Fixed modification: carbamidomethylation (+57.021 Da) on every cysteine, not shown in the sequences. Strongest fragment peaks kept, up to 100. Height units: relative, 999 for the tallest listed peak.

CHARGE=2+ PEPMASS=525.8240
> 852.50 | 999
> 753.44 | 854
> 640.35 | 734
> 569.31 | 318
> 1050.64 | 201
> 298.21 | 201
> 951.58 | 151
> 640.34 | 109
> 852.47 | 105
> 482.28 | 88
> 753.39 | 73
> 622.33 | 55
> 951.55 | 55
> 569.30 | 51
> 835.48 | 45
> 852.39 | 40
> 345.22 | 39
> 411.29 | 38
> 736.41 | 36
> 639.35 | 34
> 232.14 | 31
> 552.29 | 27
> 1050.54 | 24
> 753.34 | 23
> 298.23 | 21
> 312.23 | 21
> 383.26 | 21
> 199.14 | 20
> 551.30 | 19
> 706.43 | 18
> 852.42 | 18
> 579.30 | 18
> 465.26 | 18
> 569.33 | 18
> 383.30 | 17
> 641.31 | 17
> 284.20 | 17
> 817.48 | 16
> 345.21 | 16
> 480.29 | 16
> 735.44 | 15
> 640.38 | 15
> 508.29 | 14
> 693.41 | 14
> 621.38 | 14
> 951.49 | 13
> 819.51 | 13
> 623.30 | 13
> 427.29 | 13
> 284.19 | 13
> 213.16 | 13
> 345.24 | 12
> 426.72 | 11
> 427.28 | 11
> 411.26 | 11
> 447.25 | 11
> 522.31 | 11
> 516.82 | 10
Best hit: VVVLASHLGR (near certain, 99%)
Modified residues: none
Theoretical neutral mass: 1049.6346 Da
Intensity explained: 81%
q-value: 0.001
Order not shown by the fragments: G9-R10
Assignments: b2 199.14 | int. VL 213.16 | y2 232.14 | b3 298.21 | y3 345.22 | int. VVLA 383.26 | a4 383.30 | b4 411.29 | y4-17 465.26 | y4 482.28 | prec-18(2+) 516.82 | y5-18 551.30 | y5-17 552.29 | y5 569.31 | y6 640.35 | b7 706.43 | y7-17 736.41 | y7 753.44 | b8 819.51 | y8-17 835.48 | y8 852.50 | y9 951.58 | prec 1050.64

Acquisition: For digestion, trypsin was used. The peptide ions were fragmented by CID; the mass spectrometer was autoflex.